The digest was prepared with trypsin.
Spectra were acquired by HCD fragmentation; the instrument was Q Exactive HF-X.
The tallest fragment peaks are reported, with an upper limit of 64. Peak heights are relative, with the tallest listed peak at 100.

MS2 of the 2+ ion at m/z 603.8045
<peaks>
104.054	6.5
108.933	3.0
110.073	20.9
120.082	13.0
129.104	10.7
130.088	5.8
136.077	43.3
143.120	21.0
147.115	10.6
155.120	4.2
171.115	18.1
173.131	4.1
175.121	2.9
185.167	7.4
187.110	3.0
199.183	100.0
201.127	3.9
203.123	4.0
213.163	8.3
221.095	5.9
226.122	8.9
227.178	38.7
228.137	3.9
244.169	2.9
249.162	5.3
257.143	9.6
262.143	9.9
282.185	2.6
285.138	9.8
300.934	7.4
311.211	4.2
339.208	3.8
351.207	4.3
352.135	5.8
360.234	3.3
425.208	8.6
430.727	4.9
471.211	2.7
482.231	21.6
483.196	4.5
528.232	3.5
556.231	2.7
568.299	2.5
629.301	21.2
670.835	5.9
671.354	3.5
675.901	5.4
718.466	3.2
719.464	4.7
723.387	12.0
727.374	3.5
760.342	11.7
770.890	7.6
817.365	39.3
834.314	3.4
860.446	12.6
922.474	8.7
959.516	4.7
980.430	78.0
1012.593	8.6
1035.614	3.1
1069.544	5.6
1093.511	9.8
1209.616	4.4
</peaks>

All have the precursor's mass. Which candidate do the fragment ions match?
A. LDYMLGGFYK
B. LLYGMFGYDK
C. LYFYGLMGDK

Choice B, LLYGMFGYDK.

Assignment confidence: 99%
Interpreted peaks:
147.115  y1
262.143  y2
425.208  y3
482.231  y4
629.301  y5
760.342  y6
817.365  y7
980.430  y8
1093.511  y9
227.178  b2
129.104  y1-H2O
130.088  y1-NH3
199.183  a2
221.095  int. YG
352.135  int. YGM
483.196  int. FGYD
104.054  M immonium
120.082  F immonium
136.077  Y immonium